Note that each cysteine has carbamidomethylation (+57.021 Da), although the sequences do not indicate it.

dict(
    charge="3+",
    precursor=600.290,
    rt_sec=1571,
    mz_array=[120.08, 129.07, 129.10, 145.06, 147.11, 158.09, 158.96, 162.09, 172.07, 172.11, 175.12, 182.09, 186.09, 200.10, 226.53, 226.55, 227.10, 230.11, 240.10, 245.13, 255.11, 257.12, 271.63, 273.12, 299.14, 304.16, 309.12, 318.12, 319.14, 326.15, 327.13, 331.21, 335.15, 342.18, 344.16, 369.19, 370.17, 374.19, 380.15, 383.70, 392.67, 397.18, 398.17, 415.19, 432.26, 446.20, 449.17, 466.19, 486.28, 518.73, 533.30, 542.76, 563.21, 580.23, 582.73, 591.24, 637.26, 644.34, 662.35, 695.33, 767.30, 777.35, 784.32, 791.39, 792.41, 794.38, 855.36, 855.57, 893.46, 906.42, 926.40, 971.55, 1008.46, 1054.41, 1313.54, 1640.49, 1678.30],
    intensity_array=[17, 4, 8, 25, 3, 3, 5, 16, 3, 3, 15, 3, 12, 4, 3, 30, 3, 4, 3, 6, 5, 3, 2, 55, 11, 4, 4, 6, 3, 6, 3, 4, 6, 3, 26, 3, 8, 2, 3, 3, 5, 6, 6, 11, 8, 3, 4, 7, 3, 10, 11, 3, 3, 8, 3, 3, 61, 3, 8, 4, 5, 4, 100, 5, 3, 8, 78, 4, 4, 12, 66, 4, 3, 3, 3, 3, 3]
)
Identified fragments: 158.09 y1-NH3, 172.07 b2, 175.12 y1, 331.21 y3, 432.26 y4, 533.30 y5, 644.34 y6-H2O, 662.35 y6, 777.35 b8-NH3, 791.39 y7, 794.38 b8, 893.46 b9, 906.42 y8, 1008.46 b10
Top candidate: GNLEHSGVVDEETTGVR - fairly high, 90%
PTMs: none | Chemical formula: C73H119N23O30 | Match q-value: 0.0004 | Protein: Peptidase M20 dimerisation domain-containing protein (FOMPIDRAFT_1029237, S8EDK5) | Location: 171-187
Probably mixed in: SGQAAFGNMCR (2+, m/z 599.76): 145.06 b2, 273.12 b3, 335.15 y2, 344.16 b4, 415.19 b5, 580.23 y4, 637.26 y5, 784.32 y6, 855.36 y7, 926.40 y8

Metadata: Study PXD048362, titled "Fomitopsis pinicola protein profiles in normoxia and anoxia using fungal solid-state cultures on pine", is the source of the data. The sample originates from Fomitopsis pinicola. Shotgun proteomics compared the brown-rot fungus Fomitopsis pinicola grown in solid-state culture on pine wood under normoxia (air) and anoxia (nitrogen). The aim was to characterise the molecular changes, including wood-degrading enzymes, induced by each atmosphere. The protease here was trypsin. The instrument in this experiment was Orbitrap Exploris 480.